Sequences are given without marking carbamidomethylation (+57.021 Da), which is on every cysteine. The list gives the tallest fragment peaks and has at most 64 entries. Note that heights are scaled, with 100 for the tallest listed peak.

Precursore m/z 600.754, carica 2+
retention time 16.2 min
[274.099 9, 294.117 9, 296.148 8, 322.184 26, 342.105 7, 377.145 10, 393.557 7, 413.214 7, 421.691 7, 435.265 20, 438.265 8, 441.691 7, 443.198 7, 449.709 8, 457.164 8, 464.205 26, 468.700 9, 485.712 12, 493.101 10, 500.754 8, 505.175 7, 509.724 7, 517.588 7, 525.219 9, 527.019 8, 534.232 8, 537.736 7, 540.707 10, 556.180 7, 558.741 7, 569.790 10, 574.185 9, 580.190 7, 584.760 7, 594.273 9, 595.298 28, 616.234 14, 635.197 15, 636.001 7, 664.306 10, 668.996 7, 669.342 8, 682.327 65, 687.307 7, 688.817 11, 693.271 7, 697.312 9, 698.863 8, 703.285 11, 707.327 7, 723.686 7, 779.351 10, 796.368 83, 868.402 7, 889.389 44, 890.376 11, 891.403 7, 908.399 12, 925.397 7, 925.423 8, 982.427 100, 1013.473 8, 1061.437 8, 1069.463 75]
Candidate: MSGENSCIFR
Assignment confidence: 99%
PTMs: only the fixed ones | Molecular formula: C48H77N15O17S2 | Calculated mass: 1199.5063 Da | Intensity explained: 46% | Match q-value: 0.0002 | Observed mass: 1199.493 Da
Assignments:
274.099 → int. SGE
322.184 → y2
435.265 → y3
595.298 → y4
682.327 → y5
779.351 → y6-NH3
796.368 → y6
925.423 → y7
982.427 → y8
1069.463 → y9

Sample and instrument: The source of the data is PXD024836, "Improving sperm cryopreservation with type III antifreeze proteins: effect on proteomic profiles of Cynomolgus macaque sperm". The sample: organism: Macaca fascicularis; material: sperm. The enzyme used for digestion was trypsin. Run on timsTOF Pro.